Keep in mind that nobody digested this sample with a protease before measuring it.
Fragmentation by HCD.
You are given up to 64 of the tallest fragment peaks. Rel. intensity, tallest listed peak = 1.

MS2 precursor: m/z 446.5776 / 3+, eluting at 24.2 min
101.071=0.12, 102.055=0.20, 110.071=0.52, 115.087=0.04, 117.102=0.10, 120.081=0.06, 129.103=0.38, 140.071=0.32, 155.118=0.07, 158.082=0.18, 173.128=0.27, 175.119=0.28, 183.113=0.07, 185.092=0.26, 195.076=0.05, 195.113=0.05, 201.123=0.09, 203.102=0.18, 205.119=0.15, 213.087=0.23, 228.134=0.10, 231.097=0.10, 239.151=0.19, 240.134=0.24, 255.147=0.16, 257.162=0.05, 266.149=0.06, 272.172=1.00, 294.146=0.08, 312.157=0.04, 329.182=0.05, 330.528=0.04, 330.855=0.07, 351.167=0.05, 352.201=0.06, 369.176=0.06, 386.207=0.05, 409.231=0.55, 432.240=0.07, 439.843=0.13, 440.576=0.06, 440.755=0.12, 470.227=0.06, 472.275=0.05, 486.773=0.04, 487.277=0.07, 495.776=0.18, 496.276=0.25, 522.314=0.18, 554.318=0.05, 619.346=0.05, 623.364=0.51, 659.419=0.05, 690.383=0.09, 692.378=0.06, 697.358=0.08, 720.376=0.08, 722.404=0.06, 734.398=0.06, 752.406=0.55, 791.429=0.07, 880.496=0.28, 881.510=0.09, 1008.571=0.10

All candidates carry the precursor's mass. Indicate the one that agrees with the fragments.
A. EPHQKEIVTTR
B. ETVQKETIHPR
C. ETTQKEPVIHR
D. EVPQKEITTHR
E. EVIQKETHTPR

Chosen: B (ETVQKETIHPR). Totals of matched b and y ions: 1 for A, 12 for B, 3 for C, 1 for D and 2 for E.

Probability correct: 0.99
Fragment matches:
175.119 → y1
272.172 → y2
409.231 → y3
205.119 → y3²⁺
522.314 → y4
623.364 → y5
752.406 → y6
880.496 → y7
440.755 → y7²⁺
1008.571 → y8
554.318 → y9²⁺
231.097 → b2
255.147 → y2-NH3
734.398 → y6-H2O
432.240 → y7-NH3²⁺
495.776 → y8-H2O²⁺
496.276 → y8-NH3²⁺
213.087 → b2-H2O
312.157 → b3-H2O
697.358 → b6-H2O
102.055 → a1
203.102 → a2
440.576 → p-H2O³⁺
173.128 → int TV-CO
183.113 → int TV-H2O
201.123 → int TV
228.134 → int VQ
257.162 → int QK
329.182 → int TVQ
352.201 → int TIH
472.275 → int KETI
101.071 → immonium Q
110.071 → immonium H